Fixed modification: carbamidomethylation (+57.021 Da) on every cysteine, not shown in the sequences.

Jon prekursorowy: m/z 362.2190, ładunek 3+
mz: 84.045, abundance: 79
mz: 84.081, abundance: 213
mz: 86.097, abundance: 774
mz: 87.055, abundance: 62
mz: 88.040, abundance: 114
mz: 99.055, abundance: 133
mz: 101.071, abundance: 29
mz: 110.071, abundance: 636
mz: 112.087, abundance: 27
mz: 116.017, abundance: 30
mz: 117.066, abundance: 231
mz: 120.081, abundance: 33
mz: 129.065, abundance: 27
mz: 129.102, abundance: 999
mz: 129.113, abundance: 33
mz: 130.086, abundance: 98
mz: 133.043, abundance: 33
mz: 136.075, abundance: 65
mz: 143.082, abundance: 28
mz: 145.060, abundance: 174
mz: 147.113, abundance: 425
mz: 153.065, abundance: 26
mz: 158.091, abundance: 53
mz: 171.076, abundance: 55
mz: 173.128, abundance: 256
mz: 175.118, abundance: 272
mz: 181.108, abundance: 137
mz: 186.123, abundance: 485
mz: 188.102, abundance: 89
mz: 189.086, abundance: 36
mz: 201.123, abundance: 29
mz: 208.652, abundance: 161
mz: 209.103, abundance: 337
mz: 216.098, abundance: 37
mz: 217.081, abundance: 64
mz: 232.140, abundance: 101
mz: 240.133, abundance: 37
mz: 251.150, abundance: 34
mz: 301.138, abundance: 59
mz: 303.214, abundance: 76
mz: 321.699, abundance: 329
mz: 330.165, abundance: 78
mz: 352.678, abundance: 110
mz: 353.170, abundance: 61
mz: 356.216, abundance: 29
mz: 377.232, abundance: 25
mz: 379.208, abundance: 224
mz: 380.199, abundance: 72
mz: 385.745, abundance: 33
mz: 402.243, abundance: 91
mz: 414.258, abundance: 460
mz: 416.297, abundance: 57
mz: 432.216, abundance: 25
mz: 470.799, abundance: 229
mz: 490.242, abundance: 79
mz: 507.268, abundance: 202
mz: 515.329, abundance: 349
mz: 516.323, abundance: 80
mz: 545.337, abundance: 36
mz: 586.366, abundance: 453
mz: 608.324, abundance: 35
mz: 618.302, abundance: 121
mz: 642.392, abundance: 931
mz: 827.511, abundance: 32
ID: GSIGKPEIKR
Estimated probability: 99%
PTMs: none
Elemental formula: C47H85N15O14
Calculated mass: 1083.6400 Da
Precursor mass error: -4.5 ppm
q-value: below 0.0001
Precursor neutral mass: 1083.635 Da
Annotated peaks:
- y1 +R, 175.118
- y2 +K, 303.214
- y3 +I, 416.297
- y3^2, 208.652
- y4 +E, 545.337
- y5 +P, 642.392
- y5^2, 321.699
- y6^2 +K, 385.745
- y7 +G, 827.511
- y7^2, 414.258
- y8^2 +I, 470.799
- b2 +GS, 145.060
- y1-NH3, 158.091
- y6-NH3^2, 377.232
- b3-H2O, 240.133
- a2, 117.066
- parent-H2O^3, 356.216
- immonium E-H2O, 84.045
- immonium K-NH3, 84.081
- immonium L/I, 86.097
- immonium R-NH3, 112.087
- immonium R, 129.113

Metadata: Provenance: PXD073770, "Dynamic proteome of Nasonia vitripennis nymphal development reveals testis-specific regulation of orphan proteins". Species: Nasonia vitripennis. The peptides result from digestion with trypsin. The instrument used was Q Exactive HF.